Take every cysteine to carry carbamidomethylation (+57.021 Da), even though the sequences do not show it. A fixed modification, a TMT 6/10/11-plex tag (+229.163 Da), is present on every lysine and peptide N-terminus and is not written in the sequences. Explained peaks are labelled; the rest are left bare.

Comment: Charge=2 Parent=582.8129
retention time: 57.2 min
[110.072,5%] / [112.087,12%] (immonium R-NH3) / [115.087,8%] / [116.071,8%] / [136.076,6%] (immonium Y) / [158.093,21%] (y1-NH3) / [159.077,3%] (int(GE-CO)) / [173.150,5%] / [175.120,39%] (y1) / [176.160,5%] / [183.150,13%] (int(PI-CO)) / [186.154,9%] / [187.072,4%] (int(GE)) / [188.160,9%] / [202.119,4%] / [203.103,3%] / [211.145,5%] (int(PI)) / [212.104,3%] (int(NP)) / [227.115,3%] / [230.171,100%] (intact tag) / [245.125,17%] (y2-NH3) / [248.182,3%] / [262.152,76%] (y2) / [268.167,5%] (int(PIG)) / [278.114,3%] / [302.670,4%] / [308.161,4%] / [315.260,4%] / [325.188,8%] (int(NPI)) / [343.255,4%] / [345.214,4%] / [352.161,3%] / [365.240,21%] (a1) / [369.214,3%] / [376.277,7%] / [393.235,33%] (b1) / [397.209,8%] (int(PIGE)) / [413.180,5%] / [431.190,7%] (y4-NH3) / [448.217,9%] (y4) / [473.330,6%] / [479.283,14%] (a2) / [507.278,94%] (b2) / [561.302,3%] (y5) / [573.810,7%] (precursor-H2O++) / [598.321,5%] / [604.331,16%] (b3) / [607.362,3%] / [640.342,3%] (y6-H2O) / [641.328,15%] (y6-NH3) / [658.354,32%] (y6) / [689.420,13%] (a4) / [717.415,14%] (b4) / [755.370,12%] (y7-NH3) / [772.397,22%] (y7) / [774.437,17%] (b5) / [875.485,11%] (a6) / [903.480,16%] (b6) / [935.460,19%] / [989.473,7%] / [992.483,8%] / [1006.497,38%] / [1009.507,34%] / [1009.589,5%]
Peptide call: YNPIGESR (confidence 0.99)
Modified residues: only the fixed ones | Precursor error: -2.2 ppm | Cleavages seen: 7 of 7 | Source protein: AMP deaminase (AMD1, P15274) | Protein positions: 438-445 | Species: Saccharomyces cerevisiae | Observed mass: 1163.611 Da

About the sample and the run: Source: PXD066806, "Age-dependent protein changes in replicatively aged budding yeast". The sample was obtained from Saccharomyces cerevisiae. Recorded for this sample: strain: BY4743 (diploid); material: isolated nuclei. The digesting enzyme was trypsin. Spectra were acquired on Q Exactive.